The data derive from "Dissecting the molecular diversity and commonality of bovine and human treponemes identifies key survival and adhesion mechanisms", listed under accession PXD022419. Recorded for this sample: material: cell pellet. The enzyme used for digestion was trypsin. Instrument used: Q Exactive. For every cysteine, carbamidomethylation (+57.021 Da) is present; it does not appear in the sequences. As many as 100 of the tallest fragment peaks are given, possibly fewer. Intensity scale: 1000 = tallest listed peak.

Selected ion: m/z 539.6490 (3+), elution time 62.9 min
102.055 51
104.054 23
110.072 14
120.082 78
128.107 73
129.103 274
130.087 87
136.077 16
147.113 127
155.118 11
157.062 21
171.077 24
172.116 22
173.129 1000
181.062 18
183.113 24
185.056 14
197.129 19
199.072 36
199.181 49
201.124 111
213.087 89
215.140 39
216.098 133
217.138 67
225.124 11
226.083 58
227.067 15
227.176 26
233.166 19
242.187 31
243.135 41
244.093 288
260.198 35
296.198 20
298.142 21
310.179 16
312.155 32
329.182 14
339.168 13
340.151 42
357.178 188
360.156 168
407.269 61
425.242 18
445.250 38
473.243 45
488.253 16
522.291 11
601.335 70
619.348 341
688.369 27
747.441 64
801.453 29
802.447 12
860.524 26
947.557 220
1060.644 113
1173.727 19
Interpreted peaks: 147.113: y1 +K | 260.198: y2 +I | 407.269: y3 +F | 522.291: y4 +D | 619.348: y5 +P | 310.179: y5 2+ | 747.441: y6 +K | 860.524: y7 +L | 947.557: y8 +S | 1060.644: y9 +I | 1173.727: y10 +L | 201.124: b2 +SL | 129.103: y1-H2O | 130.087: y1-NH3 | 242.187: y2-H2O | 601.335: y5-H2O | 183.113: b2-H2O | 298.142: b3-NH3 | 173.129: a2 | 199.181: int(LI-CO) | 213.087: int(PD) | 215.140: int(EL-CO) | 216.098: int(NE-CO) | 225.124: int(EL-H2O) | 226.083: int(NE-H2O) | 227.176: int(LI) | 243.135: int(EL) | 244.093: int(NE) | 339.168: int(LNE-H2O) | 357.178: int(LNE) | 360.156: int(PDF) | 473.243: int(PDFI) | 488.253: int(KPDF) | 102.055: immonium E | 120.082: immonium F
Proposed peptides:
  SLNELISLKPDFIK (confident, 99%)
Mods: none; Formula: C75H125N17O22; Error: +4.1 ppm; Intensity explained: 86%; Bonds covered: 11 of 13; Neutral mass: 1615.925 Da; Residues the ladder does not order: S1-L2, N3-E4